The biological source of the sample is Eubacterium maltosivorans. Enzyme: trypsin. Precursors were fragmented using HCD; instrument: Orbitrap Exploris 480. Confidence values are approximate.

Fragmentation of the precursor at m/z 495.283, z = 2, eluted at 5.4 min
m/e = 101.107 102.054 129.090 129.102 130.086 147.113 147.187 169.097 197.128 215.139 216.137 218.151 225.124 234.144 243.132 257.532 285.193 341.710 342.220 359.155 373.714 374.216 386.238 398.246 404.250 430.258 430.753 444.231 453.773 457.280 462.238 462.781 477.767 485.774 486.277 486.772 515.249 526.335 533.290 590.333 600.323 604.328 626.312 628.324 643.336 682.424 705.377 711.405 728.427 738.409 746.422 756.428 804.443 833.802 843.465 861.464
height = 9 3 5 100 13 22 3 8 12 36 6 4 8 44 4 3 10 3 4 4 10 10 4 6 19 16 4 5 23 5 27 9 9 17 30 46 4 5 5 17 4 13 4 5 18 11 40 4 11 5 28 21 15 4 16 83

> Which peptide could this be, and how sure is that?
{"KGVTAEGISK": "99%"}

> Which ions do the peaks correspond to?
y1-H2O = 129.10, y9 = 861.46, precursor-NH3^2+ = 486.77, y2 = 234.14, y7 = 705.38, precursor-H2O^2+ = 486.28, y1 = 147.11, b8 = 756.43, y4 = 404.25, b7 = 643.34, b9 = 843.47, y8 = 804.44, y1-NH3 = 130.09, y6 = 604.33, a8 = 728.43, b3 = 285.19, a1 = 101.11, b2-NH3 = 169.10, y2-H2O = 216.14, b8-H2O = 738.41, b5 = 457.28, y5 = 533.29, internal-TAEG = 359.16, b4 = 386.24, b7-NH3 = 626.31, imm. E = 102.05

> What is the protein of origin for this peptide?
Acetyl-CoA acetyltransferase (CPZ25_015195, A0A4V1GMA6), residues 222 to 231.